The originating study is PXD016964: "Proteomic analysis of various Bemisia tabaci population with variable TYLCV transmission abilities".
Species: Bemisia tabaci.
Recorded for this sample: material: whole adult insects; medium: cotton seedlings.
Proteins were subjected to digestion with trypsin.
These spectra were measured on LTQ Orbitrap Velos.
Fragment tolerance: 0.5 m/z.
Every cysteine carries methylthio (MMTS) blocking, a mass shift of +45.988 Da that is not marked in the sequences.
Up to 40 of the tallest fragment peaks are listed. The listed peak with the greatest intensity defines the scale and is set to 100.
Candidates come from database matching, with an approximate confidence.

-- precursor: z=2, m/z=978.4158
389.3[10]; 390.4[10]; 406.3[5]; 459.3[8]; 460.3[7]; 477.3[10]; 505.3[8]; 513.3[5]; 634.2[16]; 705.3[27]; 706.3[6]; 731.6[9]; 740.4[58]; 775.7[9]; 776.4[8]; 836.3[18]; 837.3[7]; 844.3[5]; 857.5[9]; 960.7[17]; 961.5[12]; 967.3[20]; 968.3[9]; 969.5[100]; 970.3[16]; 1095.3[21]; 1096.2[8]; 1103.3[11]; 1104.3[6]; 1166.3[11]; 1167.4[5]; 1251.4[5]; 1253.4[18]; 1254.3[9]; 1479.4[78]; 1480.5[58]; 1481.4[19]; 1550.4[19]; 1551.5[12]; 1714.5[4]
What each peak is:
- y3 +SQR, 390.4
- y4 +D, 505.3
- y5 +E, 634.2
- y6 +A, 705.3
- y7 +M, 836.3
- y8 +M, 967.3
- y9 +Q, 1095.3
- y10 +A, 1166.3
- y11 +S, 1253.4
- y13 +PE, 1479.4
- y13++, 740.4
- y14 +A, 1550.4
- y14++, 775.7
- y15++ +Y, 857.5
- b3 +QNY, 406.3
- b4 +A, 477.3
- b11, 1251.4
- b4-H2O, 459.3
- b8-NH3, 844.3
- b10-NH3, 1103.3
- parent-H2O++, 969.5
- y6 isotope, 706.3
- y7 isotope, 837.3
- y8 isotope, 968.3
- y9 isotope, 1096.2
- b10-NH3 isotope, 1104.3
- y10 isotope, 1167.4
- y11 isotope, 1254.3
- y13 isotope, 1480.5
- y14 isotope, 1551.5
Top hit: QNYAPESAQMMAEDSQR (secure, 99%)
Calculated monoisotopic mass: 1954.8149 Da | Explained intensity: 85% | Bond coverage: 12 of 16 | From protein: Uncharacterized protein (BEMITA_LOCUS10395, A0A9P0G2P0) | Protein's organism: Bemisia tabaci | Observed mass: 1954.817 Da